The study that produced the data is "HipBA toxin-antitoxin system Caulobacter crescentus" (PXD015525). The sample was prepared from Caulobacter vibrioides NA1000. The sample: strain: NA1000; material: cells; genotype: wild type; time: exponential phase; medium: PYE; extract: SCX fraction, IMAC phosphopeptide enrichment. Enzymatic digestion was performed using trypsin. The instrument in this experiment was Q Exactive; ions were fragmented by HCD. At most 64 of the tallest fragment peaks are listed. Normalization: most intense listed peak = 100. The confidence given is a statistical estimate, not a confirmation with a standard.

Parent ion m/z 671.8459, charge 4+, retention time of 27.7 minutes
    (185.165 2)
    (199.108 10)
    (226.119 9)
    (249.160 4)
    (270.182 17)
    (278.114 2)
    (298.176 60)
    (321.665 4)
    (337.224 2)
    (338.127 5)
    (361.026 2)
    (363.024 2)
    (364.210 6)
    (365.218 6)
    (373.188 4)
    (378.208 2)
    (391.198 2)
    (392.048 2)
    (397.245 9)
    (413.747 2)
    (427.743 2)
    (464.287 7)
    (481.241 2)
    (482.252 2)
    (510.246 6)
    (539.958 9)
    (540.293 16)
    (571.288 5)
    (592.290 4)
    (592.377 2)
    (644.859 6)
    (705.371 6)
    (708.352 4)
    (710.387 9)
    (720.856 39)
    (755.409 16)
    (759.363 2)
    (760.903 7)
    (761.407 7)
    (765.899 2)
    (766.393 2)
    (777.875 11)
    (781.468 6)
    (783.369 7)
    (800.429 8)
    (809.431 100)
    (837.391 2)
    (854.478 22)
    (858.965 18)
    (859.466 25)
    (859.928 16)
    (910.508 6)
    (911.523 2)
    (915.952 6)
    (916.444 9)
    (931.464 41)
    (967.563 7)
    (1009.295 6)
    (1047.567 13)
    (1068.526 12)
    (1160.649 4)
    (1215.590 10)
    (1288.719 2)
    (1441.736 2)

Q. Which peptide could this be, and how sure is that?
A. FDKPGPIVLYNPQFHPELGSWSR (99%)

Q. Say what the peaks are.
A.
| m/z | ion |
|---|---|
| 321.67 | b6^2 |
| 365.22 | PGPI internal |
| 373.19 | b3-H2O |
| 378.21 | b7^2 |
| 391.20 | b3 |
| 427.74 | b8^2 |
| 464.29 | PGPIV internal |
| 510.25 | PQFH internal |
| 592.29 | y5 |
| 705.37 | y6 |
| 720.86 | y12^2 |
| 755.41 | b7 |
| 777.88 | y13^2 |
| 854.48 | b8 |
| 915.95 | y15^2 |
| 931.46 | y8 |
| 967.56 | b9 |
| 1068.53 | y9 |
| 1215.59 | y10 |

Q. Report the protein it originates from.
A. Glycerophosphotransferase-related protein (CCNA_01225, A0A0H3C7F6), residues 188 to 210.

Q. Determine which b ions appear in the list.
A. b3, b6, b7, b8 and b9.

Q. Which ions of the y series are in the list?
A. y5, y6, y8, y9, y10, y12, y13 and y15.

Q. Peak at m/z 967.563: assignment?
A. m/z 967.563 is assigned as b9, that is, the first 9 residues (FDKPGPIVL), charge 1+.